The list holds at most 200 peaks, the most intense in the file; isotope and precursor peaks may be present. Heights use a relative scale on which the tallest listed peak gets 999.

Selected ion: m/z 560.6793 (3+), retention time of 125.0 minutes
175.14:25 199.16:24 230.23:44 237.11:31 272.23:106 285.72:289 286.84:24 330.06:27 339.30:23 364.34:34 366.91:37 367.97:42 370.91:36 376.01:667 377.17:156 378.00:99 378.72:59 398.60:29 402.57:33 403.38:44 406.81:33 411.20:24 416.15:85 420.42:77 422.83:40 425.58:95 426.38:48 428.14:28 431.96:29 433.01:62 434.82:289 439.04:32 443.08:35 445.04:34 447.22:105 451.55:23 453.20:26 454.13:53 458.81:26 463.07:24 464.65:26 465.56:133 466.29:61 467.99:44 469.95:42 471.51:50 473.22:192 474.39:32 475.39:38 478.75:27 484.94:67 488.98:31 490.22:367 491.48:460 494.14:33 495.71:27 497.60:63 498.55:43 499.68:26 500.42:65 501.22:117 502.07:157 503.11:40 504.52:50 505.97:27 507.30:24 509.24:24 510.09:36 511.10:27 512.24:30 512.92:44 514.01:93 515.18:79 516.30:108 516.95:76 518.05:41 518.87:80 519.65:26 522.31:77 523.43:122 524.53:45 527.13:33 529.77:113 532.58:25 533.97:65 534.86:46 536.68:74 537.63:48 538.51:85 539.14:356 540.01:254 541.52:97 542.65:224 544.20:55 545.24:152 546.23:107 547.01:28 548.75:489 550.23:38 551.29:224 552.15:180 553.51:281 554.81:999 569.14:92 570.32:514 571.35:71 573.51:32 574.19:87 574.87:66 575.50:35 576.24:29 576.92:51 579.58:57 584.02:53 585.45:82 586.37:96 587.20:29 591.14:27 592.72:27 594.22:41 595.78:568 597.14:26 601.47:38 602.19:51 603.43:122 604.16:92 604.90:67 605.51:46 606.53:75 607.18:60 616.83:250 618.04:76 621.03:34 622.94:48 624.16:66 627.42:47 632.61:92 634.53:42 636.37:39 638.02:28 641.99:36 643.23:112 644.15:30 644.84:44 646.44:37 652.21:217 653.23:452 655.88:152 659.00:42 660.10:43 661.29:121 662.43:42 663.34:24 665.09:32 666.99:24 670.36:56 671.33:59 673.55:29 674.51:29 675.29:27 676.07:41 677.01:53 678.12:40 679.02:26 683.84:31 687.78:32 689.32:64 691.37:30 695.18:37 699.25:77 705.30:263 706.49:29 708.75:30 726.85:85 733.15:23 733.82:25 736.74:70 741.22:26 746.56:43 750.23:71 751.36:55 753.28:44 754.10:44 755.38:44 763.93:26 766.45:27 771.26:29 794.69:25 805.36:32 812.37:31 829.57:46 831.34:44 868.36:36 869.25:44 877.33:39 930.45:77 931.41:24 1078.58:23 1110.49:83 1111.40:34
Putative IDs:
* [+229.1629]-FHQLLLEPPK[+229.1629] (prob. 0.95)
Modified residues: a TMT 6/10/11-plex tag on the N-terminus and a TMT 6/10/11-plex tag on K10 | Formula: C75[13C]8H132N16[15N]2O18 | Explained intensity: 30% | Bonds covered: 7 of 9 | Measured neutral mass: 1679.016 Da
Fragment ions:
376.01	y1 +K[+229.1629]
473.22	y2 +P
570.32	y3 +P
285.72	y3++
652.21	y9++
755.38	b4
434.82	b5++ +L
491.48	b6++ +L
1110.49	b7 +E
604.16	b8++ +P
653.23	b9++ +P
595.78	b8-H2O++ or b8-NH3++
554.81	parent-H2O+++
474.39	y2 iso1
571.35	y3 iso1
1111.40	b7 iso1

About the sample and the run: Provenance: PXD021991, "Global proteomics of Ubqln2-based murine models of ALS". The study covers Homo sapiens and Mus musculus. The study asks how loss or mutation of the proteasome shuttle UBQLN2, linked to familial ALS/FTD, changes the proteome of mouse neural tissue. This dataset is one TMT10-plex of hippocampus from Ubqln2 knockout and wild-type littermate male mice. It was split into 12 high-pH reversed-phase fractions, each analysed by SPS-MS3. Experimental condition: material: hippocampus; tmt channels: Ubqln2 knockout and wild type littermates mixed; method: TMT10-plex SPS-MS3, Orbitrap Fusion; fraction: 7. The protease used was trypsin. The peptide ions were fragmented by CID. Fragment masses are of low resolution, good to about 0.5 m/z.